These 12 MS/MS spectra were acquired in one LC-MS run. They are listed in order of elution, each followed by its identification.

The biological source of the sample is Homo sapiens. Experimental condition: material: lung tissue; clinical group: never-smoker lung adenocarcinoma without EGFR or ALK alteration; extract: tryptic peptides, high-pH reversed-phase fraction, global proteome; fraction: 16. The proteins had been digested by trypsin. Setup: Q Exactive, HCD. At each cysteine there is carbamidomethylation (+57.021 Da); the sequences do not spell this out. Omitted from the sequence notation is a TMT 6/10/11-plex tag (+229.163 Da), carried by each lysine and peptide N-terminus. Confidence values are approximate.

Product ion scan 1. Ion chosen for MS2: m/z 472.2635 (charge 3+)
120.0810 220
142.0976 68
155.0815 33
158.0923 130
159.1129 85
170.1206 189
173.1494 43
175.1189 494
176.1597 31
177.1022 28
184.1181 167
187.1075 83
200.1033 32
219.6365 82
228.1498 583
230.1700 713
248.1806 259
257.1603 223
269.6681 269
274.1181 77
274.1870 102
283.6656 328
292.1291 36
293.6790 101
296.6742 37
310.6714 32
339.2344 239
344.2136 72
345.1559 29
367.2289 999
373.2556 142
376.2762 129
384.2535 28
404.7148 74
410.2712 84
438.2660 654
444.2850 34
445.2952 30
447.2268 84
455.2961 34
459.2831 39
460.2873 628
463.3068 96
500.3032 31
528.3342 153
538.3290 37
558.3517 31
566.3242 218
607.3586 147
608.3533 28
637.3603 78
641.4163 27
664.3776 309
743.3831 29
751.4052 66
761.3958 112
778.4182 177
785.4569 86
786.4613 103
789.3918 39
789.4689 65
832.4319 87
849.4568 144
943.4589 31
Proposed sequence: HAQANGFSVVR [99%]
Calculated mass: 1413.7680 Da | Backbone bonds with an ion: 10 of 10
Annotation: 120.0810 [imm(F)] | 158.0923 [y1-NH3] | 159.1129 [int SV-CO] | 175.1189 [y1] | 184.1181 [b1++] | 187.1075 [int SV] | 200.1033 [int AQ] | 219.6365 [b2++] | 230.1700 [cleaved tag] | 257.1603 [y2-NH3] | 274.1181 [int GFS-H2O] | 274.1870 [y2] | 283.6656 [b3++] | 292.1291 [int GFS] | 310.6714 [b4-NH3++] | 339.2344 [a1] | 367.2289 [b1] | 373.2556 [y3] | 404.7148 [b6++] | 410.2712 [a2] | 438.2660 [b2] | 460.2873 [y4] | 538.3290 [a3] | 566.3242 [b3] | 607.3586 [y5] | 637.3603 [b4] | 664.3776 [y6] | 751.4052 [b5] | 761.3958 [y7-NH3] | 778.4182 [y7] | 832.4319 [y8-NH3] | 849.4568 [y8]

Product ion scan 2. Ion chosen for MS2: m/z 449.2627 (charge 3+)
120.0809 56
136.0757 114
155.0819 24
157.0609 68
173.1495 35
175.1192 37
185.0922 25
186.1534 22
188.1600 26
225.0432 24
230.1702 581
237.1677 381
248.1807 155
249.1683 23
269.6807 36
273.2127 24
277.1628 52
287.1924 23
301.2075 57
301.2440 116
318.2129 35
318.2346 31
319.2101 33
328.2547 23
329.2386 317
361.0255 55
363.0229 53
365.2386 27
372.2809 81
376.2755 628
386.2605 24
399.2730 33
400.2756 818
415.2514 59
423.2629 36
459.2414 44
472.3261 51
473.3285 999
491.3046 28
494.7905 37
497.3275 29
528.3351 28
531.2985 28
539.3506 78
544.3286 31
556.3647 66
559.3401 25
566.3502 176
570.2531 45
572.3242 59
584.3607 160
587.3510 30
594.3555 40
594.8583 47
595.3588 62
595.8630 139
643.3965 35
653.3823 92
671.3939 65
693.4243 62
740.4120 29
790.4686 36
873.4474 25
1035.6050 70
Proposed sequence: VAPSSSDPK [99%]
Calculated mass: 1344.7655 Da | Backbone bonds with an ion: 7 of 8
Annotation: 185.0922 [int PS] | 230.1702 [cleaved tag] | 237.1677 [y2++] | 301.2440 [a1] | 329.2386 [b1] | 372.2809 [a2] | 376.2755 [y1] | 400.2756 [b2] | 473.3285 [y2] | 497.3275 [b3] | 556.3647 [a4] | 566.3502 [b4-H2O] | 584.3607 [b4] | 643.3965 [a5] | 653.3823 [b5-H2O] | 671.3939 [b5] | 740.4120 [b6-H2O] | 873.4474 [b7]

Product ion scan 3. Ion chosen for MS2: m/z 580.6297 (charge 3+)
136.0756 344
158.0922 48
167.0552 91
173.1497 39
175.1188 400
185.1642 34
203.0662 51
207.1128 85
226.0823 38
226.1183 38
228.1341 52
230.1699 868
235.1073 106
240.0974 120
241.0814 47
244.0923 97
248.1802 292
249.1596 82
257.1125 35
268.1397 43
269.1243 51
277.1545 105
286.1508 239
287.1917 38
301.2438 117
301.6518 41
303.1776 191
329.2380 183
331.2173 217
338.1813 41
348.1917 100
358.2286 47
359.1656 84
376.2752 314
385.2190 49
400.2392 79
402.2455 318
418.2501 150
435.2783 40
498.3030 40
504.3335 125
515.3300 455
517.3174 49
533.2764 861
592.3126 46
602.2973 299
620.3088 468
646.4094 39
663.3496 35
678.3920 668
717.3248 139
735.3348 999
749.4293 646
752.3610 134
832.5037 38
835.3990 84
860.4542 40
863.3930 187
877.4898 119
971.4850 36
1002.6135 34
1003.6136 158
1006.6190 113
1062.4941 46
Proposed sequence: TSDSDQQAYLVQR [99%]
Calculated mass: 1738.8689 Da | Backbone bonds with an ion: 12 of 12
Annotation: 136.0756 [imm(Y)] | 158.0922 [y1-NH3] | 175.1188 [y1] | 203.0662 [int SD] | 207.1128 [int AY-CO] | 228.1341 [int VQ] | 230.1699 [cleaved tag] | 235.1073 [int AY] | 244.0923 [int DQ] | 249.1596 [int YL-CO] | 277.1545 [int YL] | 286.1508 [y2-NH3] | 303.1776 [y2] | 331.2173 [b1] | 348.1917 [int AYL] | 385.2190 [y3-NH3] | 400.2392 [b2-H2O] | 402.2455 [y3] | 418.2501 [b2] | 498.3030 [y4-NH3] | 515.3300 [y4] | 533.2764 [b3] | 592.3126 [a4] | 602.2973 [b4-H2O] | 620.3088 [b4] | 678.3920 [y5] | 717.3248 [b5-H2O] | 735.3348 [b5] | 749.4293 [y6] | 835.3990 [a6] | 860.4542 [y7-NH3] | 863.3930 [b6] | 877.4898 [y7] | 1062.4941 [b8]

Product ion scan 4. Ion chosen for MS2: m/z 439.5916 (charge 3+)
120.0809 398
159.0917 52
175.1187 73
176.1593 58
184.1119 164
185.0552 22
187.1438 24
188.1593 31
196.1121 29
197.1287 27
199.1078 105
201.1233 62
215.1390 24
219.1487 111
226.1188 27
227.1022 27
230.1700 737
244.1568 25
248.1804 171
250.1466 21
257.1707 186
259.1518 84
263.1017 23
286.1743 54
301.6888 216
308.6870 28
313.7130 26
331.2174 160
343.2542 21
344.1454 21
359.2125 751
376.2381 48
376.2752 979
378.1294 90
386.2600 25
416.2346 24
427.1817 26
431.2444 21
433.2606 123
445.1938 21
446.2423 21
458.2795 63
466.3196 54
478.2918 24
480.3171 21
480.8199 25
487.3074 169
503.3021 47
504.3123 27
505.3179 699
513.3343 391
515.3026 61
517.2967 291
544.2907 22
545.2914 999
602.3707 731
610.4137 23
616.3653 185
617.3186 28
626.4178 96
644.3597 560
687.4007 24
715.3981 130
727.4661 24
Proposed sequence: EWVAPEK [99%]
Calculated mass: 1315.7542 Da | Backbone bonds with an ion: 6 of 6
Annotation: 159.0917 [imm(W)] | 199.1078 [int PE-CO] | 227.1022 [int PE] | 230.1700 [cleaved tag] | 244.1568 [y2-H2O++] | 301.6888 [y3++] | 331.2174 [a1] | 359.2125 [b1] | 376.2752 [y1] | 487.3074 [y2-H2O] | 505.3179 [y2] | 517.2967 [a2] | 545.2914 [b2] | 602.3707 [y3] | 616.3653 [a3] | 644.3597 [b3] | 687.4007 [a4] | 715.3981 [b4]

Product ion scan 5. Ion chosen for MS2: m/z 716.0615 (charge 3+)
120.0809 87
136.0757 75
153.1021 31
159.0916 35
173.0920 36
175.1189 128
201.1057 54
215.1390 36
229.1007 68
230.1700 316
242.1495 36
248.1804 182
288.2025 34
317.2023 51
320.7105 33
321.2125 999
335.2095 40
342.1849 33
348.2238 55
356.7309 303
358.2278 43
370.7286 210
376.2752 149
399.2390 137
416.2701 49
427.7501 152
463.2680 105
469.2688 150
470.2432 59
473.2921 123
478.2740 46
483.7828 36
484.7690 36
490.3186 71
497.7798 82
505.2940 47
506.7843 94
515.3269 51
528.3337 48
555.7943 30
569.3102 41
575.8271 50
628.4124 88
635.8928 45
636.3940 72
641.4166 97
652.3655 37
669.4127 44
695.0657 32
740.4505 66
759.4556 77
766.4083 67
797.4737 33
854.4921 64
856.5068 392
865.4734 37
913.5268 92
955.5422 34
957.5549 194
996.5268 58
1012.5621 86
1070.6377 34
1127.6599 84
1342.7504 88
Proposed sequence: QFFNVQLDTEYRK [90%]
Calculated mass: 2145.1624 Da | Backbone bonds with an ion: 8 of 12
Annotation: 120.0809 [imm(F)] | 136.0757 [imm(Y)] | 230.1700 [cleaved tag] | 348.2238 [y3++] | 358.2278 [b1] | 376.2752 [y1] | 463.2680 [y5++] | 505.2940 [b2] | 652.3655 [b3] | 766.4083 [b4] | 865.4734 [b5]

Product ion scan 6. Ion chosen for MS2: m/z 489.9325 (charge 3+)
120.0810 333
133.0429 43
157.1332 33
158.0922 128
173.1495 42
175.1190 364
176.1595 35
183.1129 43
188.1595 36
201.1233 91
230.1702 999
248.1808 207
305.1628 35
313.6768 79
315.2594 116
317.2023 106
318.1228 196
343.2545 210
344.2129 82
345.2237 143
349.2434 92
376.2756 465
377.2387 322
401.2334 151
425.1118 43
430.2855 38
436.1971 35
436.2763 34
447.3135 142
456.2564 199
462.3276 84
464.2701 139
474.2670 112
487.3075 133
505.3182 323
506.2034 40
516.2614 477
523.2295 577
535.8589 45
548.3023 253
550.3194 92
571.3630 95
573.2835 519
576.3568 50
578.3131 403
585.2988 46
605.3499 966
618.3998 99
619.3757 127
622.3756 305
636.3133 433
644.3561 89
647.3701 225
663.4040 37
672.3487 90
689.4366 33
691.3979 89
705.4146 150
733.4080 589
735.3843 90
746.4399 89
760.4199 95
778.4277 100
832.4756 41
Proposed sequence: FIDQVLSTCR [99%]
Calculated mass: 1466.7754 Da | Backbone bonds with an ion: 7 of 9
Annotation: 120.0810 [imm(F)] | 133.0429 [imm(C(cam))] | 158.0922 [y1-NH3] | 175.1190 [y1] | 230.1702 [cleaved tag] | 318.1228 [y2-NH3] | 349.2434 [a1] | 377.2387 [b1] | 436.1971 [y3] | 462.3276 [a2] | 506.2034 [y4-NH3] | 523.2295 [y4] | 605.3499 [b3] | 636.3133 [y5] | 705.4146 [a4] | 733.4080 [b4] | 735.3843 [y6] | 832.4756 [b5]
Apparently also in the isolation window: SFNLSALEK [z=3] - 376.2756 [y1] | 464.2701 [b2] | 505.3182 [y2] | 578.3131 [b3] | 618.3998 [y3] | 689.4366 [y4] | 691.3979 [b4] | 778.4277 [b5]

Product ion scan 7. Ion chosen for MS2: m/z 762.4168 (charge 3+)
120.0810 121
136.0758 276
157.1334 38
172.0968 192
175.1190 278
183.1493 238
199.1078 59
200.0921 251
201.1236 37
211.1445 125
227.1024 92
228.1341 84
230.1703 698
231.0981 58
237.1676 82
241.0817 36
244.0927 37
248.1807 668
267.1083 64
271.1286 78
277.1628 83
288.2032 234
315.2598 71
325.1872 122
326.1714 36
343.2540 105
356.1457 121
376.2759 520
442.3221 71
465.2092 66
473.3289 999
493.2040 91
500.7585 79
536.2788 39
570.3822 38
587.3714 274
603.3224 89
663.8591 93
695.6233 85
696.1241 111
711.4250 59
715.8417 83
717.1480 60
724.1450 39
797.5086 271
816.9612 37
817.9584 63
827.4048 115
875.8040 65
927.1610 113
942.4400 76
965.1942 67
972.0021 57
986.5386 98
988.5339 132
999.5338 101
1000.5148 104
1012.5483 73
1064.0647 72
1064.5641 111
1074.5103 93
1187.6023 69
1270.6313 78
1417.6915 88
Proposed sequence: LVQASEELLREHYAELR [90%]
Calculated mass: 2284.2378 Da | Backbone bonds with an ion: 7 of 16
Annotation: 136.0758 [imm(Y)] | 175.1190 [y1] | 230.1703 [cleaved tag] | 288.2032 [y2] | 315.2598 [a1] | 343.2540 [b1] | 442.3221 [b2] | 570.3822 [b3] | 711.4250 [b5-NH3] | 817.9584 [b12++] | 972.0021 [y16++] | 986.5386 [b7] | 999.5338 [b15++]

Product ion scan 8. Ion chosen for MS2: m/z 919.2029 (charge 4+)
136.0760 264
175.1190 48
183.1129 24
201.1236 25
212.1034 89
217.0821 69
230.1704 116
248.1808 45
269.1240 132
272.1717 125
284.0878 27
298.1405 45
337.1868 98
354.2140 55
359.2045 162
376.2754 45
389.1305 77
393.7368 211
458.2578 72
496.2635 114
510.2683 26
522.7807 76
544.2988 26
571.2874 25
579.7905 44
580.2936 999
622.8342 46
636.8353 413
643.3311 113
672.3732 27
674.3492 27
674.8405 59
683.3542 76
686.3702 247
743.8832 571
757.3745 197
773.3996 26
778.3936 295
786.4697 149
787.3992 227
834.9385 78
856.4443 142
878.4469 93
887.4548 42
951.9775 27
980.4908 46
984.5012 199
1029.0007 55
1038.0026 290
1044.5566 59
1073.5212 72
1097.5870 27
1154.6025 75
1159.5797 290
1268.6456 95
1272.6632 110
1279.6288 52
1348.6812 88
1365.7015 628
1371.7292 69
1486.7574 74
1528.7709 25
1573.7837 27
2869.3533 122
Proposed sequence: RATLDEEDLVDSLSEGDAYPNGLQVNFHSPR [99%]
Calculated mass: 3672.7859 Da | Backbone bonds with an ion: 25 of 30
Annotation: 136.0760 [imm(Y)] | 175.1190 [y1] | 183.1129 [int SL-H2O] | 201.1236 [int SL] | 212.1034 [int PN] | 217.0821 [int SE] | 230.1704 [cleaved tag] | 269.1240 [int PNG] | 272.1717 [y2] | 359.2045 [y3] | 389.1305 [int SEGD] | 393.7368 [b5++] | 458.2578 [b6++] | 496.2635 [y4] | 510.2683 [int PNGLQ] | 522.7807 [b7++] | 571.2874 [b8-H2O++] | 580.2936 [b8++] | 636.8353 [b9++] | 643.3311 [y5] | 674.3492 [y12-H2O++] | 674.8405 [y12-NH3++] | 683.3542 [y12++] | 686.3702 [b10++] | 743.8832 [b11++] | 757.3745 [y6] | 778.3936 [b12-H2O++] | 786.4697 [b5] | 787.3992 [b12++] | 834.9385 [b13-H2O++] | 856.4443 [y7] | 878.4469 [b14-H2O++] | 887.4548 [b14++] | 951.9775 [b15++] | 980.4908 [b16++] | 984.5012 [y8] | 1029.0007 [b17-H2O++] | 1038.0026 [b17++] | 1044.5566 [b7] | 1073.5212 [b18++] | 1097.5870 [y9] | 1154.6025 [y10] | 1159.5797 [b8] | 1268.6456 [y11] | 1272.6632 [b9] | 1348.6812 [y12-NH3] | 1365.7015 [y12] | 1371.7292 [b10] | 1486.7574 [b11] | 1528.7709 [y13] | 1573.7837 [b12]

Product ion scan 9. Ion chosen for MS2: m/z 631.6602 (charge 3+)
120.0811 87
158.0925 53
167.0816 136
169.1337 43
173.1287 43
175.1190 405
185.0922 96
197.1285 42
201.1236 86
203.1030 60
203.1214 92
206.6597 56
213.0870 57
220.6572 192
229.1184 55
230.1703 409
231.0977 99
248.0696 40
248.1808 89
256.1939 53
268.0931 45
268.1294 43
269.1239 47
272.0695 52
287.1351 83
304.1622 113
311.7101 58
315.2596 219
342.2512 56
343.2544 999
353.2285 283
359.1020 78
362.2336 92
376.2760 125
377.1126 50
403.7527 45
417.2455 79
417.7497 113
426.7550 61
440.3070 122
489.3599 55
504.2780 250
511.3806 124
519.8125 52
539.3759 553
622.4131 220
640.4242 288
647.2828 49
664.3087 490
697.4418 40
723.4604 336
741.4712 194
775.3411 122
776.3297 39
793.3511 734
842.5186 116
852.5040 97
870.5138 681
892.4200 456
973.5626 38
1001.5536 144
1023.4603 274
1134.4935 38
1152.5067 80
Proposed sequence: LPVTTEMVECSLER [99%]
Calculated mass: 1891.9586 Da | Backbone bonds with an ion: 13 of 13
Annotation: 158.0925 [y1-NH3] | 169.1337 [int PV-CO] | 173.1287 [int VT-CO] | 175.1190 [y1] | 185.0922 [int TT-H2O] | 197.1285 [int PV] | 201.1236 [int VT] | 203.1030 [int TT] | 213.0870 [int TE-H2O] | 229.1184 [int VE] | 230.1703 [cleaved tag] | 231.0977 [int TE] | 248.0696 [int CS] | 287.1351 [y2-NH3] | 304.1622 [y2] | 315.2596 [a1] | 343.2544 [b1] | 359.1020 [int ECS-H2O] | 377.1126 [int ECS] | 417.2455 [y3] | 440.3070 [b2] | 504.2780 [y4] | 511.3806 [a3] | 539.3759 [b3] | 622.4131 [b4-H2O] | 640.4242 [b4] | 647.2828 [y5-NH3] | 664.3087 [y5] | 723.4604 [b5-H2O] | 741.4712 [b5] | 775.3411 [y6-H2O] | 776.3297 [y6-NH3] | 793.3511 [y6] | 842.5186 [a6] | 852.5040 [b6-H2O] | 870.5138 [b6] | 892.4200 [y7] | 973.5626 [a7] | 1001.5536 [b7] | 1023.4603 [y8] | 1134.4935 [y9-H2O] | 1152.5067 [y9]

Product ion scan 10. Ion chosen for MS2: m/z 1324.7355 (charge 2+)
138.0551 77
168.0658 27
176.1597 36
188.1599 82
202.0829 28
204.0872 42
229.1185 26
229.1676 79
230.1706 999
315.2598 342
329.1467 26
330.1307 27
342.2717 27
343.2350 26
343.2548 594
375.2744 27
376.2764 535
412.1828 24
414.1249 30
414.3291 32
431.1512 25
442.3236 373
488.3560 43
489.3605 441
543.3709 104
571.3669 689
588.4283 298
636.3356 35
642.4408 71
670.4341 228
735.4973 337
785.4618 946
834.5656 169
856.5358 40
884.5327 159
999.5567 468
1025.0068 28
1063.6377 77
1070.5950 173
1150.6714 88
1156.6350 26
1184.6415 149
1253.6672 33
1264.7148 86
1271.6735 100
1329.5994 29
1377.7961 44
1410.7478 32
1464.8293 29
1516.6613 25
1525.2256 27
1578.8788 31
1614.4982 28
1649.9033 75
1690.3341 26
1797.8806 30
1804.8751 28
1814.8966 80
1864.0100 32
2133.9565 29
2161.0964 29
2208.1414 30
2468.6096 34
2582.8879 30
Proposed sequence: IVEVDVDANSLNSNDVFVLK [99%]
Calculated mass: 2647.4474 Da | Backbone bonds with an ion: 18 of 19
Annotation: 202.0829 [int NS] | 229.1185 [int VE] | 230.1706 [cleaved tag] | 315.2598 [a1] | 329.1467 [int NDV] | 330.1307 [int DVD] | 343.2548 [b1] | 376.2764 [y1] | 414.3291 [a2] | 431.1512 [int NSND] | 442.3236 [b2] | 489.3605 [y2] | 543.3709 [a3] | 571.3669 [b3] | 588.4283 [y3] | 642.4408 [a4] | 670.4341 [b4] | 735.4973 [y4] | 785.4618 [b5] | 834.5656 [y5] | 856.5358 [a6] | 884.5327 [b6] | 999.5567 [b7] | 1063.6377 [y7] | 1070.5950 [b8] | 1150.6714 [y8] | 1184.6415 [b9] | 1253.6672 [b10-H2O] | 1264.7148 [y9] | 1271.6735 [b10] | 1377.7961 [y10] | 1464.8293 [y11] | 1578.8788 [y12] | 1649.9033 [y13] | 1797.8806 [b15-NH3] | 1814.8966 [b15] | 1864.0100 [y15]

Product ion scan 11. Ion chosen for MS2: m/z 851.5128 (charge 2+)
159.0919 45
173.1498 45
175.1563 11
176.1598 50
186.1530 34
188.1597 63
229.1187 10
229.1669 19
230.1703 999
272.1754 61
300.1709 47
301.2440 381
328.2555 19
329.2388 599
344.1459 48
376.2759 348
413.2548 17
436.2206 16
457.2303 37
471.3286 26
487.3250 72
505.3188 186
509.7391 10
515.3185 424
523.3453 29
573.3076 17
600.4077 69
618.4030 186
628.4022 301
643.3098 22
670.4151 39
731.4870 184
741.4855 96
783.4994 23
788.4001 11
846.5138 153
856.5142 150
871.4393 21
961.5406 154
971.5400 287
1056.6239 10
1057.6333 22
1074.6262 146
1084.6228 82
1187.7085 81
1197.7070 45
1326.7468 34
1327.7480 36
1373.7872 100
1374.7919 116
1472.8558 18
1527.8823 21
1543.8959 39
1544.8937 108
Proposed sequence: VWLIDDILEK [99%]
Calculated mass: 1701.0119 Da | Backbone bonds with an ion: 9 of 9
Annotation: 159.0919 [imm(W)] | 229.1187 [int ID] | 230.1703 [cleaved tag] | 272.1754 [int WL-CO] | 300.1709 [int WL] | 301.2440 [a1] | 329.2388 [b1] | 344.1459 [int IDD] | 376.2759 [y1] | 413.2548 [int WLI] | 457.2303 [int LIDD] | 487.3250 [a2] | 505.3188 [y2] | 515.3185 [b2] | 600.4077 [a3] | 618.4030 [y3] | 628.4022 [b3] | 731.4870 [y4] | 741.4855 [b4] | 846.5138 [y5] | 856.5142 [b5] | 961.5406 [y6] | 971.5400 [b6] | 1056.6239 [y7-H2O] | 1074.6262 [y7] | 1084.6228 [b7] | 1187.7085 [y8] | 1197.7070 [b8] | 1326.7468 [b9] | 1327.7480 [b9 iso1] | 1373.7872 [y9] | 1374.7919 [y9 iso1]

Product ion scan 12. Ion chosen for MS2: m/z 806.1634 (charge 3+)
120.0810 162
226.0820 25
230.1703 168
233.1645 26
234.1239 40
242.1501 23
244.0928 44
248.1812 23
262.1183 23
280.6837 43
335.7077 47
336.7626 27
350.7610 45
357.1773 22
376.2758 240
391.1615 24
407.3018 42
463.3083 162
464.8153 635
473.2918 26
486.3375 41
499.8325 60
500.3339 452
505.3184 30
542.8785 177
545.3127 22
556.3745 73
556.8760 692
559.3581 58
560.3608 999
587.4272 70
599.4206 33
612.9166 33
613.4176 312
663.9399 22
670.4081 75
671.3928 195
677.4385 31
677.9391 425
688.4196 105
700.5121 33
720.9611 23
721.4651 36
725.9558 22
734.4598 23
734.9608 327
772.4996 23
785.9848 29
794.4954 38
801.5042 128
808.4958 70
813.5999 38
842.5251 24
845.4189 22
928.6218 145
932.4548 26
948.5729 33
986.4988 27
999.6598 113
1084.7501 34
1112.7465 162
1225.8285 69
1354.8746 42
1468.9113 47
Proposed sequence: KLIDALIENFLQPSK [99%]
Calculated mass: 2415.4710 Da | Backbone bonds with an ion: 14 of 14
Annotation: 120.0810 [imm(F)] | 226.0820 [int EN-H2O] | 230.1703 [cleaved tag] | 234.1239 [int NF-CO] | 242.1501 [int LQ] | 244.0928 [int EN] | 262.1183 [int NF] | 280.6837 [y3++] | 335.7077 [y4-H2O++] | 350.7610 [b2++] | 357.1773 [int IEN] | 376.2758 [y1] | 391.1615 [int ENF] | 407.3018 [b3++] | 463.3083 [y2] | 464.8153 [b4++] | 500.3339 [b5++] | 556.8760 [b6++] | 560.3608 [y3] | 587.4272 [b1] | 613.4176 [b7++] | 670.4081 [y4-H2O] | 671.3928 [y4-NH3] | 677.9391 [b8++] | 688.4196 [y4] | 700.5121 [b2] | 725.9558 [b9-H2O++] | 734.9608 [b9++] | 801.5042 [y5] | 808.4958 [b10++] | 813.5999 [b3] | 928.6218 [b4] | 948.5729 [y6] | 999.6598 [b5] | 1084.7501 [a6] | 1112.7465 [b6] | 1225.8285 [b7] | 1354.8746 [b8] | 1468.9113 [b9]